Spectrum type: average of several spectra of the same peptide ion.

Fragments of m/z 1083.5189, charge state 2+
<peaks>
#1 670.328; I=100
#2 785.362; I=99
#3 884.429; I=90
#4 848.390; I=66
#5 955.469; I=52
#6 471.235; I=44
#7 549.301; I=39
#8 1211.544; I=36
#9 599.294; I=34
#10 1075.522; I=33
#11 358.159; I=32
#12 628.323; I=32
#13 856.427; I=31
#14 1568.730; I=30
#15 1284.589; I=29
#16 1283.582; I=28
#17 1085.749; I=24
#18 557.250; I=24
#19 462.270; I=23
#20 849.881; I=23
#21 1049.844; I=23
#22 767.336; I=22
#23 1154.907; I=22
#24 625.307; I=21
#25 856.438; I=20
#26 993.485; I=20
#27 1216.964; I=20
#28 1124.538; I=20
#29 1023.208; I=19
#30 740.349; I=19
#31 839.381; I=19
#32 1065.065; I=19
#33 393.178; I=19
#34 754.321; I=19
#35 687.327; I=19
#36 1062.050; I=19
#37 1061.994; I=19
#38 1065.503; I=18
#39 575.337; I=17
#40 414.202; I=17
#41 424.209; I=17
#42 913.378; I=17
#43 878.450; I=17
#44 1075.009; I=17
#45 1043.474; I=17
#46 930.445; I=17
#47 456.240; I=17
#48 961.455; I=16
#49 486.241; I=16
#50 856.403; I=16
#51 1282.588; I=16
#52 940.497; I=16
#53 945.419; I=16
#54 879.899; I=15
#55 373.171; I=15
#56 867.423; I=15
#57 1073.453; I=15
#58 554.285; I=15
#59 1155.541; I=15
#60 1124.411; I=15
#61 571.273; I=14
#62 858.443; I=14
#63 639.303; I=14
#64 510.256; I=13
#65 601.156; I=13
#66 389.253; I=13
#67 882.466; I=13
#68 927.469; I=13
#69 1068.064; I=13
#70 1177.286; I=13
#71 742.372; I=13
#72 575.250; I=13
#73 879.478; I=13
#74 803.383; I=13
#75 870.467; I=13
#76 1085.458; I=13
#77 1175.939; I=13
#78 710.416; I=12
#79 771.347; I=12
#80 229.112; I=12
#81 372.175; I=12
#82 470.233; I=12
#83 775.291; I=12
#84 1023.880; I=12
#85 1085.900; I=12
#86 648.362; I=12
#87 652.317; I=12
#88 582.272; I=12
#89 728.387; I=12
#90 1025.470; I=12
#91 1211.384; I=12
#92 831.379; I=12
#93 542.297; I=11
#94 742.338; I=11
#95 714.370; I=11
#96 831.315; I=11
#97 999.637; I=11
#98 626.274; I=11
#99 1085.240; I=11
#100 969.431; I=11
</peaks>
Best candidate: VEELQADVASMDTEVSALMK (prob. 99%)
PTMs: none
Marked peaks: 229.112 b2, 358.159 b3, 372.175 int. EEL, 373.171 int. DVAS, 462.270 y4, 471.235 b4, 549.301 y5, 582.272 b5-17, 599.294 b5, 648.362 y6, 652.317 b6-18, 670.328 b6, 740.349 y14-17^2, 767.336 b7-18, 785.362 b7, 839.381 y16-18^2, 848.390 y16^2, 856.427 a8, 867.423 b8-17, 878.450 y8, 884.429 b8, 927.469 a9, 955.469 b9, 969.431 y18^2, 993.485 y9, 1025.470 b10-17, 1075.009 precursor-17^2, 1075.522 precursor-17^2+i, 1124.538 y10, 1155.541 b11-18, 1211.544 y11, 1282.588 y12

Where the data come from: The sample was sourced from Zea mays. Fragmented by CID.